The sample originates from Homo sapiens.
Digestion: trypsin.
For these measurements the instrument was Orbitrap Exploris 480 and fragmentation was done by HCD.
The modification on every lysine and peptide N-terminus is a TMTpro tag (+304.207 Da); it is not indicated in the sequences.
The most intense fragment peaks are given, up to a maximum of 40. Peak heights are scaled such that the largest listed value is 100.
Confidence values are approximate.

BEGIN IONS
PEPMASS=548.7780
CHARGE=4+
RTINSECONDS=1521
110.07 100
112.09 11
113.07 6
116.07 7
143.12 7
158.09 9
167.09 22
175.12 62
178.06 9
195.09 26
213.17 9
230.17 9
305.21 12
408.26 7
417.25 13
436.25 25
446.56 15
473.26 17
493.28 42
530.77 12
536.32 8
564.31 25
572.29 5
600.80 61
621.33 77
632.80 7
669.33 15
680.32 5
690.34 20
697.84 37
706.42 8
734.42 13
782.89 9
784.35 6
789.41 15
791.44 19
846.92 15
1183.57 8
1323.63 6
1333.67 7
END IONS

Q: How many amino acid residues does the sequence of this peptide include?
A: Residues: 18.

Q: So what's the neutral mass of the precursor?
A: First m/z − 1.00728, then × 4: 2191.083 Da.

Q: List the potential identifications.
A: {"MGAGLGHGM(ox)DRVGSEIER": "99%"}

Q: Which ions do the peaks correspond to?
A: 110.07 -> imm. H | 112.09 -> imm. R-NH3 | 158.09 -> y_1-NH3 | 167.09 -> internal GH-CO | 175.12 -> y_1 | 195.09 -> internal GH | 305.21 -> intact tag | 408.26 -> a_1 | 417.25 -> y_3 | 436.25 -> b_1 | 473.26 -> y_8(2+) | 493.28 -> b_2 | 530.77 -> y_9(2+) | 536.32 -> a_3 | 564.31 -> b_3 | 600.80 -> y_11-CH4SO(2+) | 621.33 -> b_4 | 632.80 -> y_11(2+) | 690.34 -> y_6 | 706.42 -> a_5 | 734.42 -> b_5 | 789.41 -> y_7 | 791.44 -> b_6

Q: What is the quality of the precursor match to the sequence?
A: Theory gives m/z 548.7772; the error is then +1.4 ppm.

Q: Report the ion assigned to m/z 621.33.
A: That's b_4 at m/z 621.33, in other words the first 4 residues (MGAG), charge 1+.